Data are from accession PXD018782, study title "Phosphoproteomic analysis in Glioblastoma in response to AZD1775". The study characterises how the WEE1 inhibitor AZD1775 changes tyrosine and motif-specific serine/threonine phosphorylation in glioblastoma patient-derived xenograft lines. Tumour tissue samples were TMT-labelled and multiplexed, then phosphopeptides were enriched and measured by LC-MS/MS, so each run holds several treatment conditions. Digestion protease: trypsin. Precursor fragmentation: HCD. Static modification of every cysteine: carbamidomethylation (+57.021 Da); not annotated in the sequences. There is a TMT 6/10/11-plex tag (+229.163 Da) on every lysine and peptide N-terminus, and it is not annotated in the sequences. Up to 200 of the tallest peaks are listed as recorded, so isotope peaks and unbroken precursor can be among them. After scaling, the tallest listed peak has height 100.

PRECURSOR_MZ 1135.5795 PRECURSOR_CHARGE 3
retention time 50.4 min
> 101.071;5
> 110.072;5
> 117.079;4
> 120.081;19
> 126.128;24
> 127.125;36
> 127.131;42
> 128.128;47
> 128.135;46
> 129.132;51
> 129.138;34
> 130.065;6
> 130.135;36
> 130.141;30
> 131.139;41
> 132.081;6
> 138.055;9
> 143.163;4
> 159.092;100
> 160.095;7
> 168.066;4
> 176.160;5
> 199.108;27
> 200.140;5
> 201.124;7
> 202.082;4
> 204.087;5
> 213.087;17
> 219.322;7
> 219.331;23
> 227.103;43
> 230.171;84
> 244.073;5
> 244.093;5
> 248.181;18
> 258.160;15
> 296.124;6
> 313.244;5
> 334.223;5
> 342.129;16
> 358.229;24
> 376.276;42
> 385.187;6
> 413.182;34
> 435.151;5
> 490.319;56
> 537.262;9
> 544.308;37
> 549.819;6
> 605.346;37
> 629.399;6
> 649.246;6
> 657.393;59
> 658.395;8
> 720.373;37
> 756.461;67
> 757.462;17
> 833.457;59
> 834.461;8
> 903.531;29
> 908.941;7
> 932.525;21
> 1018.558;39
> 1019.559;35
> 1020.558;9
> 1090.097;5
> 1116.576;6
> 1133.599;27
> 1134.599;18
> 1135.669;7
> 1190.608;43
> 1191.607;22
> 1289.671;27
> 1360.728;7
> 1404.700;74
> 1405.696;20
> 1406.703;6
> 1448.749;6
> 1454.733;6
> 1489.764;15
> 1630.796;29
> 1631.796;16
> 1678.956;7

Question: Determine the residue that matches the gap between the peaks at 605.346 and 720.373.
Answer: The distance between the peaks is 115.027, which fits the residue mass of aspartate (D), 115.027.

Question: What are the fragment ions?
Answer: 376.276 = y1, 490.319 = y2, 605.346 = y3, 720.373 = y4, 833.457 = y5, 932.525 = y6, 1133.599 = y8, 1360.728 = y10, 1489.764 = y11, 358.229 = b1, 544.308 = b2, 657.393 = b3, 756.461 = b4, 903.531 = b5, 1018.558 = b6, 1190.608 = b8, 1289.671 = b9, 1404.700 = b10, 1630.796 = b12, 1116.576 = y8-NH3, 629.399 = a3, 199.108 = int PE-CO, 202.082 = int NS, 213.087 = int DP, 227.103 = int PE, 244.093 = int EN, 342.129 = int DPE, 413.182 = int PEW, 435.151 = int FDGD, 101.071 = imm. Q, 120.081 = imm. F, 159.092 = imm. W, 230.171 = intact tag, 126.128 = reporter ion, 127.125 = reporter ion, 127.131 = reporter ion, 128.128 = reporter ion, 128.135 = reporter ion, 129.132 = reporter ion, 129.138 = reporter ion, 130.135 = reporter ion, 130.141 = reporter ion, 131.139 = reporter ion, 160.095 = imm. W+i, 658.395 = b3+i, 757.462 = b4+i, 834.461 = y5+i, 1019.559 = b6+i, 1020.558 = b6+2i, 1134.599 = y8+i, 1191.607 = b8+i, 1405.696 = b10+i, 1406.703 = b10+2i, 1631.796 = b12+i

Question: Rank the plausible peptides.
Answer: QWIVFDGDVDPEWVENLNSVLDDNK
Reliability: 99%
Could also be: n/a